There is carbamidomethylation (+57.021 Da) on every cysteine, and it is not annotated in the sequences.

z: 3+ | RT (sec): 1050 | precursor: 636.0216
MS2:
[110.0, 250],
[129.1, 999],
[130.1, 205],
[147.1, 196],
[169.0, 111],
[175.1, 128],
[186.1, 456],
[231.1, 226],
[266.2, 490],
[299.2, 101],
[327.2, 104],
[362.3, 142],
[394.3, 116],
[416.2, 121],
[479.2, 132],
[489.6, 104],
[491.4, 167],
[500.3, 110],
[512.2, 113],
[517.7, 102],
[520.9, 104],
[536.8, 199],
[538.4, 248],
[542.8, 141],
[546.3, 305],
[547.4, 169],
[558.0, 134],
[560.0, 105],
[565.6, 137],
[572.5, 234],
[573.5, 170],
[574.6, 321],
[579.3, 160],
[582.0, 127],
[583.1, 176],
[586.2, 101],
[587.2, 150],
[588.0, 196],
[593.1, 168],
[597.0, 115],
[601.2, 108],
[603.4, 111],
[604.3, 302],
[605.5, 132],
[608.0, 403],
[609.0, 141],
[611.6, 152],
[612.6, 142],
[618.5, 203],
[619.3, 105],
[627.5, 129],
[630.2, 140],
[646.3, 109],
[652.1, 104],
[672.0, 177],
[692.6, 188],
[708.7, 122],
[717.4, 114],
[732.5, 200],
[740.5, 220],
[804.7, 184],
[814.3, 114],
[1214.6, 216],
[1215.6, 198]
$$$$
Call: ANIKHKPGGGDVKIESQK (prob. 99%)
Modified residues: none
Molecular formula: C82H140N26O26
Mass error: -0.1 ppm
Intensity explained: 52%
From protein: Microtubule-associated protein 4 (Map4, P27546)
Position in protein: 1016-1033
Taxon: Mus musculus
Measured neutral mass: 1905.043 Da
Stretches of unproven order: A1-N2, P7-D11, S16-Q17
Assigned peaks:
147.1 → y1
362.3 → y3
491.4 → y4
604.3 → y5
732.5 → y6
416.2 → y7²⁺
1214.6 → y12
608.0 → y12²⁺
672.0 → y13²⁺
740.5 → y14²⁺
804.7 → y15²⁺
574.6 → y16³⁺
186.1 → b2
299.2 → b3
692.6 → b6
538.4 → b11²⁺
588.0 → b12²⁺
652.1 → b13²⁺
708.7 → b14²⁺
129.1 → y1-H2O
169.0 → b2-NH3
546.3 → b5-H2O
630.2 → p-H2O³⁺
110.0 → imm H
605.5 → y5 isotope
1215.6 → y12 isotope

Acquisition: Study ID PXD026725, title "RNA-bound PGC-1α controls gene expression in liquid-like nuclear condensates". The sample was prepared from Mus musculus. The enzyme used for digestion was trypsin. MS2 resolution: low (0.5 m/z tolerance).